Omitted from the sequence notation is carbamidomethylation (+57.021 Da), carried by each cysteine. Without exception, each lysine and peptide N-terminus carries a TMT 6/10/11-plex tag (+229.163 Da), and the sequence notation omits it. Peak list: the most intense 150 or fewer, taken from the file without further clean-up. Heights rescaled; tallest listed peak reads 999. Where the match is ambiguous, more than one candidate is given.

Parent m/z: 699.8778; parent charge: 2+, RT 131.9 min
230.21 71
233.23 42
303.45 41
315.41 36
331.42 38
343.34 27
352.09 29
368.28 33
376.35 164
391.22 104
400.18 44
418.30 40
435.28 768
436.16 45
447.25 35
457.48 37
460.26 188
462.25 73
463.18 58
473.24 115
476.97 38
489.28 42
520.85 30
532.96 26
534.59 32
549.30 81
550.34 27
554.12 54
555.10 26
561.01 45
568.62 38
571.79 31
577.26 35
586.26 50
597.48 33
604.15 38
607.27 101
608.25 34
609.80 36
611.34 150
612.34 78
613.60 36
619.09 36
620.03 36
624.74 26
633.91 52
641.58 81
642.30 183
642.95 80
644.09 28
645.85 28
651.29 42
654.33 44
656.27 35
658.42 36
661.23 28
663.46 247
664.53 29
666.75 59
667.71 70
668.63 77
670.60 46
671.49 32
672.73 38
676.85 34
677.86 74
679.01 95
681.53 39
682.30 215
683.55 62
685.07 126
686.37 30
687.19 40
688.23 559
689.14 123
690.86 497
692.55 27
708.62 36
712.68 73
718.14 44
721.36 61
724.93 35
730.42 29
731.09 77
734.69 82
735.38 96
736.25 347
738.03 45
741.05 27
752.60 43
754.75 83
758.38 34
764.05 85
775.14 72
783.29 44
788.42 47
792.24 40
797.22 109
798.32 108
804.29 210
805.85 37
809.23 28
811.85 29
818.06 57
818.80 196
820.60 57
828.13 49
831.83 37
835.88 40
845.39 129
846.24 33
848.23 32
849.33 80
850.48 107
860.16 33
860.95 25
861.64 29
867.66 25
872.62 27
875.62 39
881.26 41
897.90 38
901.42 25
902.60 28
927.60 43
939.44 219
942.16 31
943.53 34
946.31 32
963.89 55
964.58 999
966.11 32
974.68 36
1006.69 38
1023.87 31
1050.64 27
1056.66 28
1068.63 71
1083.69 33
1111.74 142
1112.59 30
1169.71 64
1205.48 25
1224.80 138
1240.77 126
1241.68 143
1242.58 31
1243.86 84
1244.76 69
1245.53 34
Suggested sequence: TEFELDFLR
Confidence: confident
Elemental formula: C62[13C]4H100N13[15N]O19; Calculated monoisotopic mass: 1397.7394 Da; Error: +1.2 ppm; Matched intensity: 32%; Bonds covered: 7 of 8; Protein match: 3-ketodihydrosphingosine reductase (PAPYR_7502, A0ABQ8UCV7); Observed mass: 1397.741 Da; Peptide ends: one end was not made by the enzyme
Assignments:
- 435.28: y3
- 663.46: y5
- 939.44: y7
- 1068.63: y8
- 460.26: b2
- 607.27: b3
- 736.25: b4
- 964.58: b6
- 1111.74: b7
- 1224.80: b8
- 690.86: p-H2O^2+
- 436.16: y3 isotope
- 608.25: b3 isotope
- 664.53: y5 isotope
- 1112.59: b7 isotope

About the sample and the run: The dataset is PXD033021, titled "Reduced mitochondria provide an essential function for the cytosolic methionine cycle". Material from Paratrimastix pyriformis was analysed. Conditions of this sample: material: cells; tmt channels: differential centrifugation subcellular fractions (LOPIT). Enzyme: trypsin. Spectra were recorded on Orbitrap Fusion using CID fragmentation. Fragment tolerance: 0.5 m/z.